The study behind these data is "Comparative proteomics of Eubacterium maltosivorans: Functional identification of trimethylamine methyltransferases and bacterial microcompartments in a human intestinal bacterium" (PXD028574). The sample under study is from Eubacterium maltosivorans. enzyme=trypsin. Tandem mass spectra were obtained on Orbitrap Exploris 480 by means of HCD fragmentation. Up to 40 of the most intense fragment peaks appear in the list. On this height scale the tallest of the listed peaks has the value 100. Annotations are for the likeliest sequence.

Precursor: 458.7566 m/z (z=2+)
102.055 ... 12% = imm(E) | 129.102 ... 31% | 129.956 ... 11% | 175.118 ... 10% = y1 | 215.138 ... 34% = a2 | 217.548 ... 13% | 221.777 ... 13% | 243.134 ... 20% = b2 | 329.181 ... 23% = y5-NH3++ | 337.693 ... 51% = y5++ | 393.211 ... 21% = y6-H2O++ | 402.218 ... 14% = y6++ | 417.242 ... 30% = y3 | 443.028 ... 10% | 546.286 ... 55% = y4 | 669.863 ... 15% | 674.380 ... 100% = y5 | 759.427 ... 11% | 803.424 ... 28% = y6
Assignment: LEKELER
Conf.: 98%
Calculated monoisotopic mass: 915.5025 Da
Bond coverage: 5 of 6
Measured neutral mass: 915.499 Da
Order not shown by the fragments: L5-E6